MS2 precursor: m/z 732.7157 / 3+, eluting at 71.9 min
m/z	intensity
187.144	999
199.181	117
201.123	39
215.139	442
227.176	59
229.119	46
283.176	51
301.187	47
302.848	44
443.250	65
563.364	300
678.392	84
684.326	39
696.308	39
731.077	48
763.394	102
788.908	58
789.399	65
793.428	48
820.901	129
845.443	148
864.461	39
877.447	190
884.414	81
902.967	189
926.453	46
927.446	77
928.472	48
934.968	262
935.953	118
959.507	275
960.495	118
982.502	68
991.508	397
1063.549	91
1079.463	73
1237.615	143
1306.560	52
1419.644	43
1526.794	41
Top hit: TLLDIDNTRM(+15.99)TLDDFRIK
Certainty: probable, 90%
Modified residues: oxidation on M10 | Chemical formula: C94H158N26O32S | Calculated monoisotopic mass: 2195.1256 Da | Mass error: -0.2 ppm | Explained intensity: 74% | Protein: Keratin, type I cytoskeletal 9 (KRT9, P35527) | Protein positions: 225-242 | Protein's organism: Homo sapiens | Measured neutral mass: 2195.125 Da | Order not fixed by the main ion series: T1-L2, N7-L12, F15-K18
Annotated peaks:
y4: 563.364
y5: 678.392
y6: 793.428
y12²⁺: 763.394
y13²⁺: 820.901
y14²⁺: 877.447
y15²⁺: 934.968
y16²⁺: 991.508
b2: 215.139
b4: 443.250
y13-CH4SO²⁺: 788.908
y15-CH4SO²⁺: 902.967
y15-NH3²⁺: 926.453
y16-CH4SO²⁺: 959.507
y16-H2O²⁺: 982.502
a2: 187.144
int(LL-CO): 199.181
int(LD-CO): 201.123
int(LL): 227.176
int(LD): 229.119

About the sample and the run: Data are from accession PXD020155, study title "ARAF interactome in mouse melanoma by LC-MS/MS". Source organism: Mus musculus. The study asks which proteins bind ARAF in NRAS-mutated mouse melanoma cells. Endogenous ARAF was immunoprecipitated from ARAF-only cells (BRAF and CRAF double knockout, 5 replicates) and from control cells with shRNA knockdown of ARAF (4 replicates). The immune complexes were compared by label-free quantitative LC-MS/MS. Sample conditions: strain: NRAS-mutated mouse melanoma cells; material: cultured melanoma cells; medium: HAM F-12 with 10% fetal bovine serum; extract: anti-ARAF immunoprecipitation, on-bead tryptic digest. Protein digestion was performed with trypsin. Recorded with HCD fragmentation (instrument: Q Exactive HF-X).